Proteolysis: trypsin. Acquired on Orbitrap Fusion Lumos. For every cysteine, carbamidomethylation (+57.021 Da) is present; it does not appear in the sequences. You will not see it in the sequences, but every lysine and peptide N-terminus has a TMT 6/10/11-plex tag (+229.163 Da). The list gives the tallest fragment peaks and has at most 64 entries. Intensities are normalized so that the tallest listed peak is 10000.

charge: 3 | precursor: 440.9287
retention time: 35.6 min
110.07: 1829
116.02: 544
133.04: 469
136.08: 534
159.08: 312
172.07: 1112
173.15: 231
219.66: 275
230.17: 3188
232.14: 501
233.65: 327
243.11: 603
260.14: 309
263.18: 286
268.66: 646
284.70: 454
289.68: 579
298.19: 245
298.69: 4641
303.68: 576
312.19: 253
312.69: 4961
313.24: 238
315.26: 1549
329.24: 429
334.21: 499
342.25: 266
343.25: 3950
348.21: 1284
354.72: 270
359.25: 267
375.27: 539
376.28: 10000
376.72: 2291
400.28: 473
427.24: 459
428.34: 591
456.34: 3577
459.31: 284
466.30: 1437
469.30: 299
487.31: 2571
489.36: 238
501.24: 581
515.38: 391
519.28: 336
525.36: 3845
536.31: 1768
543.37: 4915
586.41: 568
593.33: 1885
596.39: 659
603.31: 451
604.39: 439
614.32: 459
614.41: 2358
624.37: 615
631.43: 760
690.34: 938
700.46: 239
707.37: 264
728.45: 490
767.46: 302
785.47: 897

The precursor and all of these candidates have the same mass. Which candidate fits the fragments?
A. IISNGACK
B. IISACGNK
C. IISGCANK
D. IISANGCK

The answer is IISANGCK, option D. The b and y ions that match come to 7 for A, 6 for B, 4 for C and 11 for D.

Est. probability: 99%
Fragment ions:
ion	m/z
imm(C(cam))	133.04
internal-SA	159.08
internal-NG	172.07
cleaved tag	230.17
internal-ANG	243.11
y(2)-NH3++	260.14
y(2)++	268.66
a(1)+	315.26
b(1)+	343.25
y(1)-NH3+	359.25
y(1)+	376.28
a(2)+	428.34
b(2)+	456.34
a(3)+	515.38
y(2)-NH3+	519.28
b(3)-H2O+	525.36
y(2)+	536.31
b(3)+	543.37
a(4)+	586.41
y(3)+	593.33
b(4)-H2O+	596.39
b(4)+	614.41
y(4)-NH3+	690.34
a(5)+	700.46
y(4)+	707.37
b(5)+	728.45
b(6)-H2O+	767.46
b(6)+	785.47